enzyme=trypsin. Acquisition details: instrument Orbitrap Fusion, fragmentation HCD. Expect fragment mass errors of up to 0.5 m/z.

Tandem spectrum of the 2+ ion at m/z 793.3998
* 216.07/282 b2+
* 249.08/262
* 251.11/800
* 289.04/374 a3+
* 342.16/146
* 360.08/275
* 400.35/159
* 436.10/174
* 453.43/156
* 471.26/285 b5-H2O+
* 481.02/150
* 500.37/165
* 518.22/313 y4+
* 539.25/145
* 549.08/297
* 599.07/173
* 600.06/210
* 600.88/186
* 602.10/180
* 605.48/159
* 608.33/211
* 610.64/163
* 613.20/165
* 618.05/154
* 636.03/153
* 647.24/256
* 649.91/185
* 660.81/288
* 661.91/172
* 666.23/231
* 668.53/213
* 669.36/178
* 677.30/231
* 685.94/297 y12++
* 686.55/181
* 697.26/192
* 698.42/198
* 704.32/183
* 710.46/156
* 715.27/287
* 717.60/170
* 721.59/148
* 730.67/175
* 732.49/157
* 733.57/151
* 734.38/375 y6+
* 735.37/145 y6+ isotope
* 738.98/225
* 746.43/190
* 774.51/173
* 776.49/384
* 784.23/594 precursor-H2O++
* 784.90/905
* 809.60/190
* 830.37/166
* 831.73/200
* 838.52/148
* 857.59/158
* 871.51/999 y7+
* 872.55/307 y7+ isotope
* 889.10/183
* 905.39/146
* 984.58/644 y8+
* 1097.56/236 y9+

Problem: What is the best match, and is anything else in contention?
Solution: SQTATLLHTDSQQR (very strong, 99%)